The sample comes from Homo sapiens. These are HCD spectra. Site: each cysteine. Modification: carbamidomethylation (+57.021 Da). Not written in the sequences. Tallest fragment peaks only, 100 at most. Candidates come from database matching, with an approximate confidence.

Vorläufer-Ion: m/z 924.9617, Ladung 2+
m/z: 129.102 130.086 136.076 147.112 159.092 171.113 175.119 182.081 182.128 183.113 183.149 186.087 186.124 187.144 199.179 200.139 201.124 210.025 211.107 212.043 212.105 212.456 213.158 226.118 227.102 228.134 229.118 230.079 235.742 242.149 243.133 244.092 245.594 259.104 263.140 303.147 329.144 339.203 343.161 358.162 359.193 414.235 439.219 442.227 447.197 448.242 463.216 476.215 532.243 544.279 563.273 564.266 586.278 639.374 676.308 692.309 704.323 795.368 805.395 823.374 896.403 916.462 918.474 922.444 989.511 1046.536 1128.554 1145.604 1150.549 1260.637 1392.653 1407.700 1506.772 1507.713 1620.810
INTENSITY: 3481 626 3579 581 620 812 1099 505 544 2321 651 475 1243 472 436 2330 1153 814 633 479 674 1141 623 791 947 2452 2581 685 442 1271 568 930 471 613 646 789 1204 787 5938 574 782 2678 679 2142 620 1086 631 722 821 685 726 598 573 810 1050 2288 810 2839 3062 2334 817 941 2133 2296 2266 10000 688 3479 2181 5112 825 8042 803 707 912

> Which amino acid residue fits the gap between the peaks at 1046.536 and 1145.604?
The match is valine (V): gap 99.068, residue mass 99.068.

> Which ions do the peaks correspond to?
- y10, 1046.536
- y13, 1407.700
- b3, 343.161
- y12, 1260.637
- y1-H2O, 129.102
- y11, 1145.604
- y7, 805.395
- a4, 414.235
- b2, 229.118
- int. VGA, 228.134
- y6, 692.309
- y9, 989.511
- b4, 442.227
- y8, 918.474
- int. GAL, 242.149
- int. DNV, 329.144
- a2, 201.124
- y4, 448.242
- parent-NH3++, 916.462
- y15, 1620.810
- b6, 704.323
- y14, 1506.772
- y3-H2O, 359.193
- y5, 563.273
- int. DNVF, 476.215
- int. DN, 230.079
- b2-H2O, 211.107
- y1-NH3, 130.086
- y1, 147.112
- int. LED, 358.162
- int. LE, 243.133

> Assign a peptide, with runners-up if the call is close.
LDNVFDVGALLEDAETK
Certainty: 99%

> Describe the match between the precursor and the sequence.
Against the calculated m/z of 924.9649, the error is -3.5 ppm.

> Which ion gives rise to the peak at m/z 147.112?
Ion y1 is the peak at m/z 147.112: the last residue (K), charge 1+.